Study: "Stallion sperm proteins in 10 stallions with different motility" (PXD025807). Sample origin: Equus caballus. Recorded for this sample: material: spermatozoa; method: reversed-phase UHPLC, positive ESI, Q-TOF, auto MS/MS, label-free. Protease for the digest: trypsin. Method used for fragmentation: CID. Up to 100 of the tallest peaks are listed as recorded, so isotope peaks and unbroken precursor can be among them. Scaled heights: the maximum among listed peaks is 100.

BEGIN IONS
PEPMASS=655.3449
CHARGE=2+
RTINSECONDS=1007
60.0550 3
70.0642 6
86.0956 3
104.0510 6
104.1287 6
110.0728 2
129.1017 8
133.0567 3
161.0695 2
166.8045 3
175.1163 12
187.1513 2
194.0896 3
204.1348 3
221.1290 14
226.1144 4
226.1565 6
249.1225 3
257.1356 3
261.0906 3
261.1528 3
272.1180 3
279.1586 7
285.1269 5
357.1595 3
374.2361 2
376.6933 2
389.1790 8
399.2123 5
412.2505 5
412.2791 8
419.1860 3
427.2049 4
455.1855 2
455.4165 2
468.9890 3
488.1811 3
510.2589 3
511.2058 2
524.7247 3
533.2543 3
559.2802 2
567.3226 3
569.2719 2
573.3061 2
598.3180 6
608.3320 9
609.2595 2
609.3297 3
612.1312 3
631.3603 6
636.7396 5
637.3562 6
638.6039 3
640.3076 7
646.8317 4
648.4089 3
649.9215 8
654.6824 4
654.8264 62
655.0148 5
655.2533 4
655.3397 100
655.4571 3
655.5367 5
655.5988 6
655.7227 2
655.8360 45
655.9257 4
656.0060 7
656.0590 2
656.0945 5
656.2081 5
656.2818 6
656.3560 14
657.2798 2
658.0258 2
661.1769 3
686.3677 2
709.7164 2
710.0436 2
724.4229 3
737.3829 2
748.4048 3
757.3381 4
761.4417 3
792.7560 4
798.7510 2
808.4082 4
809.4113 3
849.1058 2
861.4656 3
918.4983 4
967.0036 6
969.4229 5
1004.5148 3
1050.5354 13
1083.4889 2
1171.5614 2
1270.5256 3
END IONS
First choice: MKEIAEAYLGGK - almost certain
Mods: none
Chemical formula: C58H96N14O18S
Calculated monoisotopic mass: 1308.6748 Da
Matched intensity: 28%
Cleavages seen: 8 of 11
Fragment ions: y2 at 204.1348, y3 at 261.1528, y4 at 374.2361, y6 at 608.3320, y7 at 737.3829, y8 at 808.4082, y10 at 1050.5354, b3 at 389.1790, b5 at 573.3061, y1-18 at 129.1017, parent-17(2+) at 646.8317, parent(2+) at 655.3397, imm L/I at 86.0956, imm M at 104.0510, y6 iso1 at 609.3297, y8 iso1 at 809.4113